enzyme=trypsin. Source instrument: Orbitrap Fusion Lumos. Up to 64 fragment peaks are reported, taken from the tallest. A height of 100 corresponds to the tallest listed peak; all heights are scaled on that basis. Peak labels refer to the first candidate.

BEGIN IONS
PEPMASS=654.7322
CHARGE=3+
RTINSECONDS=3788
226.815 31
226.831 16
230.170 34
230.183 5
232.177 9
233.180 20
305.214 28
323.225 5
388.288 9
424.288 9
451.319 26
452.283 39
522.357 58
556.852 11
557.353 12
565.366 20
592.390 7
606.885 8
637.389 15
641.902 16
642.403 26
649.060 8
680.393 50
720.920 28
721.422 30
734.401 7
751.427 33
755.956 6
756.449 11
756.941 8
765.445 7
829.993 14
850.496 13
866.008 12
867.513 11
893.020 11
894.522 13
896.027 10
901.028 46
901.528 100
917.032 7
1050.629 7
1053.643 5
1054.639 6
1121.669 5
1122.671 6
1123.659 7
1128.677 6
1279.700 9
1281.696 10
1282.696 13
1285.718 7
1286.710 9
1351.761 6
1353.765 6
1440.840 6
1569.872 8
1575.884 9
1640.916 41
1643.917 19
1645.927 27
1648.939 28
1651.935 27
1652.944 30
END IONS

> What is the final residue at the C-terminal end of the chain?
It is lysine (K).

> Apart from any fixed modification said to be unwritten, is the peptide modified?
Yes. Present: a TMTpro tag on the N-terminus, a TMTpro tag on K4 and a TMTpro tag on K9.

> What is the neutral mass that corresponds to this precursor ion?
By the relation M = (m/z − 1.00728) × 3, M is 1961.175 Da.

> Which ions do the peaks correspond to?
- 451.319: y1
- 522.357: y2
- 637.389: y3
- 751.427: y4
- 850.496: y5
- 641.902: y6++
- 755.956: y8++
- 452.283: b1
- 565.366: b2
- 680.393: b3
- 556.852: b4++
- 1440.840: b7
- 720.920: b7++
- 734.401: y4-NH3
- 424.288: a1
- 649.060: prec-NH3+++
- 305.214: whole tag
- 557.353: b4++ isotope
- 721.422: b7++ isotope

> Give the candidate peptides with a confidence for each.
1) (+304.21)-FIDK(+304.21)VNDAK(+304.21) (confidence 99%)

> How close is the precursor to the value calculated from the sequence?
The theoretical value, m/z 654.7329, yields a relative error of -1.0 ppm.

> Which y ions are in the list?
y1, y2, y3, y4, y5, y6 and y8.

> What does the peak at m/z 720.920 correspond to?
Ion: b7++. m/z: 720.920. Corresponds to the first 7 residues (FIDKVND), charge 2+.

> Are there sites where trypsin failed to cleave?
The peptide has 1, after K4.